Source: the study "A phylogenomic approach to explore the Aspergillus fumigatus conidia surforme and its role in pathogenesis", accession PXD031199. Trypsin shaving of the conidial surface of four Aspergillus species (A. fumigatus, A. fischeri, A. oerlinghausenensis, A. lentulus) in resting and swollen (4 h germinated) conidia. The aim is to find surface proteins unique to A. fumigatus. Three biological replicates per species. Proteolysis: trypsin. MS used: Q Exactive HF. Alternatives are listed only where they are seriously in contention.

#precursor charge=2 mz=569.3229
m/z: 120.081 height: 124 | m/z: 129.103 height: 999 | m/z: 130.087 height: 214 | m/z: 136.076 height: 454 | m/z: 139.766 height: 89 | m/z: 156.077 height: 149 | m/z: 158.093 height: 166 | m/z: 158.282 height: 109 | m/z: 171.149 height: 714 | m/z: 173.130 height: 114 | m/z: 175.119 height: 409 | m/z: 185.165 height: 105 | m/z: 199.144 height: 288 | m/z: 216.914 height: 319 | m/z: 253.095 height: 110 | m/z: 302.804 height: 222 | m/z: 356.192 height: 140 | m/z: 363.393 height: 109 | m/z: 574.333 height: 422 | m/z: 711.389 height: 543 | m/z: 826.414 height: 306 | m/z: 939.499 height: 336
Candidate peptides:
- VVIDHGQTLR | near certain
Modified residues: none | Molecular formula: C49H84N16O15 | Calculated mass: 1136.6302 Da | Mass error: +0.9 ppm | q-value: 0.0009
Fragment assignments:
158.09,y1-NH3
171.15,a2
175.12,y1
199.14,b2
253.10,internal DH
574.33,y5
711.39,y6
826.41,y7
939.50,y8